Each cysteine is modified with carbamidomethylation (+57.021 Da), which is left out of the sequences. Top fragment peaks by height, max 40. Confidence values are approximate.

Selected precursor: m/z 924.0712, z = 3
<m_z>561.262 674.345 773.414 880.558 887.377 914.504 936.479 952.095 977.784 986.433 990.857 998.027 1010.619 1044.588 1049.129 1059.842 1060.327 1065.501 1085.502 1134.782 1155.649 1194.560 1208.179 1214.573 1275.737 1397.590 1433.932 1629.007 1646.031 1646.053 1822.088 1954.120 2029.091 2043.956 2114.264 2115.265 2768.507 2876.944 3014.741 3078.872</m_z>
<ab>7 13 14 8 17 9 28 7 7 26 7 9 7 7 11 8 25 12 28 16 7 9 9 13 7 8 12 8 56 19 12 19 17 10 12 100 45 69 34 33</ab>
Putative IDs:
- LDGETGAENVVECSDEEYVLDAAER [fairly confident, 90%]
Calculated monoisotopic mass: 2769.1923 Da | Explained intensity: 22% | Bond coverage: 10 of 24 | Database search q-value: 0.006 | Precursor neutral mass: 2769.192 Da | Specificity: one end was not made by the enzyme | Order taken from the database: L1-N9, C13-D15, D21-R25
Assignments: 936.479 (y8); 1085.502 (b11); 986.433 (b10); 887.377 (b9); 773.414 (y7); 1214.573 (b12); 674.345 (y6); 1065.501 (y9); 1194.560 (y10); 561.262 (y5)

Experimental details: Source organism: Physcomitrium patens. Proteins were proteolysed with trypsin. Instrument of acquisition: LTQ Orbitrap Velos.